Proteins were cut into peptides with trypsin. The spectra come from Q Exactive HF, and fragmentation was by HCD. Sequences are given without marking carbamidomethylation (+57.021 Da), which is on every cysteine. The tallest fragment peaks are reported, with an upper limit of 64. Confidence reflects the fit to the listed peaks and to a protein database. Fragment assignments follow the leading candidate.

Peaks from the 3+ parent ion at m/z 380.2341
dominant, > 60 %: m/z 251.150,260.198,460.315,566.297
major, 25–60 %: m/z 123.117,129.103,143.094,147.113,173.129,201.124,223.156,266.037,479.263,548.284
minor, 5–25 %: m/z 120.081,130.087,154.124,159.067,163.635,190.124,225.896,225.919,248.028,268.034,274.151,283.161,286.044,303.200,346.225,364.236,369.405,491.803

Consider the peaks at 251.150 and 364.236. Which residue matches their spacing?
The gap comes to 113.086. The residue that fits is leucine or isoleucine (L/I), residue mass 113.084.

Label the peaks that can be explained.
147.113	y1+
260.198	y2+
460.315	y4+
251.150	b2+
364.236	b3+
479.263	b4+
566.297	b5+
129.103	y1-H2O+
130.087	y1-NH3+
346.225	b3-H2O+
548.284	b5-H2O+
223.156	a2+
173.129	int SL-CO
201.124	int SL

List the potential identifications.
HLLDSLSILK [high, 99%]

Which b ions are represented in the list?
b2, b3, b4 and b5.